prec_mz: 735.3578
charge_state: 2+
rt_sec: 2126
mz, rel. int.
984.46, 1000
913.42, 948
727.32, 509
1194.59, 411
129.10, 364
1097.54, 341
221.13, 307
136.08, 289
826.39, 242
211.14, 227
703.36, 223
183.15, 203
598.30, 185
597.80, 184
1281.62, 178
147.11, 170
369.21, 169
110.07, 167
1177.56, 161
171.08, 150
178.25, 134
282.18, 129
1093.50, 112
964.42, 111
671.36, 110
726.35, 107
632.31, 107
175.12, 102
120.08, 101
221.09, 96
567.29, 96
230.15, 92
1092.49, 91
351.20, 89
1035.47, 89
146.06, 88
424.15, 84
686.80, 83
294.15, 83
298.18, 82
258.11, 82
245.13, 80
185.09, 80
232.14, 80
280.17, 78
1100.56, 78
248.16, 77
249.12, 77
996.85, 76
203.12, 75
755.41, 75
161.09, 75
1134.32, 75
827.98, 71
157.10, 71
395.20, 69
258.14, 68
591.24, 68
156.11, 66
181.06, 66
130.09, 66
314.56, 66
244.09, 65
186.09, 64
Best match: TSSPLASVC[+57.0215]TAYGR
Confidence: confident, 99%
PTMs: carbamidomethylation on C9
Theoretical neutral mass: 1468.6980 Da
Error: +2.1 ppm
Observed mass: 1468.701 Da
Residues the ladder does not order: T1-S2, T10-A11
Ions assigned: 175.12: y(1) +R, 232.14: y(2) +G, 395.20: y(3) +Y, 567.29: y(5) +TA, 727.32: y(6) +C[+57.0215], 826.39: y(7) +V, 913.42: y(8) +S, 984.46: y(9) +A, 1097.54: y(10) +L, 1194.59: y(11) +P, 597.80: y(11)^2, 1281.62: y(12) +S, 1177.56: y(11)-17, 632.31: y(12)-18^2, 171.08: b(2)-18, 258.11: b(3)-18, 161.09: a(2), 726.35: parent-18^2, 157.10: int. SP-28, 183.15: int. PL-28, 185.09: int. SP, 211.14: int. PL, 221.09: int. YG, 258.14: int. ASV, 280.17: int. SPL-18, 282.18: int. PLA, 298.18: int. SPL, 369.21: int. SPLA, 136.08: imm Y, 598.30: y(11)^2 isotope

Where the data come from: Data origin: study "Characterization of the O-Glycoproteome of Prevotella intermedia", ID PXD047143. The sample was taken from Prevotella intermedia ATCC 25611 = DSM 20706. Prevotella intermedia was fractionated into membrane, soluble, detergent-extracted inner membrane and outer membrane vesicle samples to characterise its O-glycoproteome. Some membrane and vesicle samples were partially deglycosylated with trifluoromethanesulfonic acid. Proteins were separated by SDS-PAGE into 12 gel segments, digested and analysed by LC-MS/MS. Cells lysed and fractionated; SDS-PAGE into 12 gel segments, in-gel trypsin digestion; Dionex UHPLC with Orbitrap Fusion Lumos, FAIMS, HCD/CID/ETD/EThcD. Proteins were cut into peptides with trypsin. Spectra from Orbitrap Fusion Lumos.